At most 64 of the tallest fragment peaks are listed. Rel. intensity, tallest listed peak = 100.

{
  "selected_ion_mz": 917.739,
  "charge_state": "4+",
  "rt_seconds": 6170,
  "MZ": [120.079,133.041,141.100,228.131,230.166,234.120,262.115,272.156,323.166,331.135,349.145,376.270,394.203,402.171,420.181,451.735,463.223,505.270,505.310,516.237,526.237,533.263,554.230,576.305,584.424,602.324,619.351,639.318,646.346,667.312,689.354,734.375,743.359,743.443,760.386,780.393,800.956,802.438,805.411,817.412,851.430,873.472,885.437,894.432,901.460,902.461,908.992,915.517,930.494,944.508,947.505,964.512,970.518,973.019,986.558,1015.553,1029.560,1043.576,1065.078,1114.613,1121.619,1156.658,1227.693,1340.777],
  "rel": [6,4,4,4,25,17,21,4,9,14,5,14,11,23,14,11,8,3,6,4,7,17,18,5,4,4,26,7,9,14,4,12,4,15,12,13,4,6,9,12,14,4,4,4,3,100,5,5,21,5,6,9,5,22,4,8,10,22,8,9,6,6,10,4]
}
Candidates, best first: {"NFSAIINPPQAC[Carbamidomethyl]ILAIGASEDK[TMT6plex]LIPADNEK[TMT6plex]": "firm"}
Mods: carbamidomethylation on C12, a TMT 6/10/11-plex tag on K22 and a TMT 6/10/11-plex tag on K30
Protein's organism: Mus musculus
Measured neutral mass: 3666.927 Da
Order not fixed by the main ion series: N1-F2, P8-I13, S19-E20, K22-L23
Marked peaks:
  120.079 imm(F)
  133.041 imm(C(cam))
  228.131 IN internal
  230.166 tag ion
  234.120 a2
  262.115 b2
  272.156 SAI internal
  323.166 PPQ internal
  331.135 b3-18
  349.145 b3
  376.270 y1
  394.203 y5-18^2
  402.171 b4-18
  420.181 b4
  451.735 y6^2
  505.270 a5
  505.310 y2
  516.237 b5-17
  533.263 b5
  554.230 PPQAC[Carbamidomethyl] internal
  584.424 K[TMT6plex]LI internal
  602.324 y3-17
  619.351 y3
  646.346 b6
  667.312 PPQAC[Carbamidomethyl]I internal
  689.354 SEDK[TMT6plex] internal
  734.375 y4
  743.359 b7-17
  743.443 y9^2
  760.386 b7
  800.956 y10^2
  805.411 y5
  885.437 y6-17
  902.461 y6
  908.992 y12^2
  944.508 y13^2
  964.512 y14-17^2
  973.019 y14^2
  1015.553 y7
  1029.560 y15^2
  1065.078 y16^2
  1121.619 y17^2

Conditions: The biological source of the sample is Mus musculus. Striatal proteins digested on S-Trap with trypsin/LysC, TMT 11-plex labelled, pooled, high-pH reversed-phase fractionated into 24 fractions; nanoLC on C18 with Orbitrap Exploris 240 plus FAIMS Pro (CV -45/-60), HCD MS/MS. enzyme=trypsin. Fragmentation by HCD; spectra measured on Orbitrap Exploris 240.